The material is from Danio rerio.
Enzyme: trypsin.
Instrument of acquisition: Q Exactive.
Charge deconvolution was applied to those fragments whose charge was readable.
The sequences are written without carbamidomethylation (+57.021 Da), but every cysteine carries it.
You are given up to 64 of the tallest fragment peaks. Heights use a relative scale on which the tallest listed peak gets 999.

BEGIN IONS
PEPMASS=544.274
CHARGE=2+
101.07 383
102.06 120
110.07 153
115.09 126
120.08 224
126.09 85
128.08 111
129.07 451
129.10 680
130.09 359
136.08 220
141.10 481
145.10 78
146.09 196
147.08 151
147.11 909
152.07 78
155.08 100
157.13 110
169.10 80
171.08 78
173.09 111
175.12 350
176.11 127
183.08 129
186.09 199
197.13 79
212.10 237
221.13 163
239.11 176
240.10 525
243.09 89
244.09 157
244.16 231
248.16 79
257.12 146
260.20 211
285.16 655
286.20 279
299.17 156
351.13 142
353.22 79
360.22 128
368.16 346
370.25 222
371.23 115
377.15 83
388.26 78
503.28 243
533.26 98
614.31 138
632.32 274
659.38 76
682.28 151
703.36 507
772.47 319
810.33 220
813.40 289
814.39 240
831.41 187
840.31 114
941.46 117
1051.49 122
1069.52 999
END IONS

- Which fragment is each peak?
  [(147.11, "y1 +K"), (260.20, "y2 +L"), (388.26, "y3 +Q"), (503.28, "y4 +D"), (632.32, "y5 +E"), (703.36, "y6 +A"), (831.41, "y7 +Q"), (257.12, "b2 +QQ"), (129.10, "y1-18"), (130.09, "y1-17"), (370.25, "y3-18"), (371.23, "y3-17"), (614.31, "y5-18"), (813.40, "y7-18"), (814.39, "y7-17"), (941.46, "y8-18"), (239.11, "b2-18"), (240.10, "b2-17"), (368.16, "b3-17"), (682.28, "b6-18"), (810.33, "b7-18"), (101.07, "a1"), (102.06, "immonium E")]

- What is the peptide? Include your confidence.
  1. QQQAEDQLK, 0.99

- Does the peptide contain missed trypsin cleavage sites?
  The peptide contains none.